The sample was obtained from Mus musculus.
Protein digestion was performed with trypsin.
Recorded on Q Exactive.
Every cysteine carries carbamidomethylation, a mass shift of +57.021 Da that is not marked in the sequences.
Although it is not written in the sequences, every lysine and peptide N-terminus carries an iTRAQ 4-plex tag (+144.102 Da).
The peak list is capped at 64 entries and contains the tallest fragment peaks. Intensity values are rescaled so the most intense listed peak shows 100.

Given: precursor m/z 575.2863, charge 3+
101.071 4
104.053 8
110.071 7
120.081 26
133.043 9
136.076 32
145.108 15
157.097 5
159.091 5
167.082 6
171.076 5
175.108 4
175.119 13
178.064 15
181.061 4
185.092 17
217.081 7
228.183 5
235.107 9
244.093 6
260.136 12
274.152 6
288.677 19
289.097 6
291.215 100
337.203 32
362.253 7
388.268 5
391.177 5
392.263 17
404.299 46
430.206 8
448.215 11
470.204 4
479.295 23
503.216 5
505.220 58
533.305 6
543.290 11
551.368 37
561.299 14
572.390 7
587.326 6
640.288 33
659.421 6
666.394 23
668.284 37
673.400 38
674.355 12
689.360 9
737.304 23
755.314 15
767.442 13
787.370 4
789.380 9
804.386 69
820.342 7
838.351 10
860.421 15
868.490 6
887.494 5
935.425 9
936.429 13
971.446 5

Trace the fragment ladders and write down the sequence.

The 3+ precursor ion, m/z 575.2863, has neutral mass 1722.837 Da.

y ladder, read from the C-terminal end, beginning with water plus a proton (19.018):
y1 291.215: +272.197 = K(+144.10)
y2 404.299: +113.084 = L/I
y3 551.368: +147.069 = F
y4 666.394: +115.026 = D
y5 767.442: +101.048 = T
y6 868.490: +101.048 = T
What remains between the final y ion and the whole peptide (MH+)? 855.35 = a gap, not read here

From the N-terminus, the b series, with one proton (1.007) as its origin:
b1 260.136: +259.129 = D with the terminal +144.10
b2 391.177: +131.041 = M
b? 505.220: +114.043 = possibly N, or G + G
b? 668.284: +163.064 = Y
b? 755.314: +87.030 = S

The complement of y 868.490 lies 101.05 from b 755.314: T

What the steps support is DM[114.043 Da]YSTTTDFLK; they leave the rest open. Mass does not tell L from I, so L stands for either.

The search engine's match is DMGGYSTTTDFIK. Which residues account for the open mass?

- GG: calculated 114.043, observed 114.043
Total: 1722.838 Da calculated, 1722.837 Da from the precursor.

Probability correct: 99%
Matched peaks: 104.053 [imm M], 120.081 [imm F], 136.076 [imm Y], 145.108 [whole tag], 217.081 [int(TD)], 260.136 [b1], 291.215 [y1], 391.177 [b2], 404.299 [y2], 505.220 [b4], 551.368 [y3], 640.288 [a5], 666.394 [y4], 668.284 [b5], 737.304 [b6-H2O], 755.314 [b6], 767.442 [y5], 838.351 [b7-H2O], 868.490 [y6]